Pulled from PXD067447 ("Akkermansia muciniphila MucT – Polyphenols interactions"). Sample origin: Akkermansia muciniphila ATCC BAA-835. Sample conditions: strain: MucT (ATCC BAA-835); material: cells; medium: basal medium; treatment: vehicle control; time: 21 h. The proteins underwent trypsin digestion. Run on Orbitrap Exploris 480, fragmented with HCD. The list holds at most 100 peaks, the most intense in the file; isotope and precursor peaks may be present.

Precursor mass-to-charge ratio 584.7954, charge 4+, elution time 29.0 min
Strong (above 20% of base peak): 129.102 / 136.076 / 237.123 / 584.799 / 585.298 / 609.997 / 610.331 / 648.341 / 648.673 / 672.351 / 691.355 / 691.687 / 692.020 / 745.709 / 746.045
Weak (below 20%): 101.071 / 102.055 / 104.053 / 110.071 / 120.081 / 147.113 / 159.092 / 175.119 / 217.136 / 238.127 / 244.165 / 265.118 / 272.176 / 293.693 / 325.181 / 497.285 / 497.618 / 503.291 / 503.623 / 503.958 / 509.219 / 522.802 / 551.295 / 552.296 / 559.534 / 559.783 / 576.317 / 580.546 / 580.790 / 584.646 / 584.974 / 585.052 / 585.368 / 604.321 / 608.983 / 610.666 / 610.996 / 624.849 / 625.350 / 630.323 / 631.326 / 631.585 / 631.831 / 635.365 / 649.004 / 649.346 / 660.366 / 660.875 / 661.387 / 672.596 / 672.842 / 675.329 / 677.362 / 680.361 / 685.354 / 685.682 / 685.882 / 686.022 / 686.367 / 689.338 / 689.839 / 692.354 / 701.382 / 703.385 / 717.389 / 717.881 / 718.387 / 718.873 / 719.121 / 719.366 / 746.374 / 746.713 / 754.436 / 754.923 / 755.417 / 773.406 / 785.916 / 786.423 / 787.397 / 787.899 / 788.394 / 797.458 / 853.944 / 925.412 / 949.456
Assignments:
y1 175.119
y5²⁺ 293.693
y9²⁺ 522.802
y11²⁺ 624.849
y12²⁺ 660.366
y13²⁺ 717.389
y14²⁺ 785.916
y15³⁺ 576.317
y16³⁺ 609.997
y17³⁺ 648.341
y18³⁺ 691.355
y19³⁺ 745.709
y19⁴⁺ 559.534
b2 265.118
b8²⁺ 509.219
y7-NH3 797.458
a2 237.123
precursor⁴⁺ 584.799
Imm-E 102.055
Imm-M 104.053
Imm-H 110.071
Imm-F 120.081
Imm-Y 136.076
a2+i 238.127
y19⁴⁺+i 559.783
precursor⁴⁺+i 585.052
y16³⁺+i 610.331
y16³⁺+2i 610.666
y16³⁺+3i 610.996
y11²⁺+i 625.350
y17³⁺+i 648.673
y17³⁺+2i 649.004
y18³⁺+i 691.687
y18³⁺+2i 692.020
y18³⁺+3i 692.354
y19³⁺+i 746.045
y19³⁺+2i 746.374
y19³⁺+3i 746.713
y14²⁺+i 786.423
ID: TYEDTRHNAGFMVLDRLAAR (confidence 99%)
Modifications: none | Calculated monoisotopic mass: 2335.1491 Da | Bonds covered: 12 of 19 | Protein match: Peptidyl-tRNA hydrolase (pth, B2UPQ2) | Order not fixed by the main ion series: G10-F11, M12-D15, R16-A19